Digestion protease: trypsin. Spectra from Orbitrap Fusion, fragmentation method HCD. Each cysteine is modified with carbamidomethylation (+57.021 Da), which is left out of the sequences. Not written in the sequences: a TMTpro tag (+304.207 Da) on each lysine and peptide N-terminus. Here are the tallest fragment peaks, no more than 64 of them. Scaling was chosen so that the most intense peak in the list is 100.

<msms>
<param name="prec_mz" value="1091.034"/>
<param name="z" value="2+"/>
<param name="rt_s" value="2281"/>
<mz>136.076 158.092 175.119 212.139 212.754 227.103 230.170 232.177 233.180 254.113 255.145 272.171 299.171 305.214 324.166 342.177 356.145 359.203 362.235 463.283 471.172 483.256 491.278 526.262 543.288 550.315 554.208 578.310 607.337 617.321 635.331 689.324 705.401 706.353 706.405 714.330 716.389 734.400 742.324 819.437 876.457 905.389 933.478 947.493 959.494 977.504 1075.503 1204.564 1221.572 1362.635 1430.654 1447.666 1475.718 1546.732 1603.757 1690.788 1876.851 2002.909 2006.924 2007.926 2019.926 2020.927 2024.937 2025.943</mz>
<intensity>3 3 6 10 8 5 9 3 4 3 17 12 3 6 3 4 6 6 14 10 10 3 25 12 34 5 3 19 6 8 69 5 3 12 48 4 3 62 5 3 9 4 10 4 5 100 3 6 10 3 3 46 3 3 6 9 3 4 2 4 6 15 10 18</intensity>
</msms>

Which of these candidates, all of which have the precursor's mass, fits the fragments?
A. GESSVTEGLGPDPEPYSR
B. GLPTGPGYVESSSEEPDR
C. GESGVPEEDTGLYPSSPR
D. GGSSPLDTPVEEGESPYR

C (GESGVPEEDTGLYPSSPR). Match counts for b and y ions: 7 for A, 3 for B, 21 for C and 3 for D.

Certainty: 99%
Ions assigned: 977.504 is y9 | 635.331 is b4 | 734.400 is b5 | 706.405 is a5 | 1447.666 is y13 | 543.288 is y5 | 491.278 is b2 | 578.310 is b3 | 255.145 is y2-NH3 | 362.235 is b1 | 706.353 is y6 | 526.262 is y5-NH3 | 272.171 is y2 | 1221.572 is y11 | 463.283 is a2 | 471.172 is internal-PEED | 876.457 is y8 | 1690.788 is y16 | 617.321 is b4-H2O | 1603.757 is y15 | 356.145 is internal-PEE | 175.119 is y1 | 359.203 is y3 | 305.214 is tag ion | 607.337 is a4 | 1204.564 is b9 | 550.315 is a3 | 959.494 is y9-H2O | 227.103 is internal-PE | 689.324 is y6-NH3 | 342.177 is y3-NH3 | 1475.718 is b12 | 819.437 is y7 | 158.092 is y1-NH3 | 1075.503 is y10-NH3 | 1546.732 is y14 | 136.076 is immonium Y | 1430.654 is y13-NH3 | 1362.635 is b11 | 716.389 is b5-H2O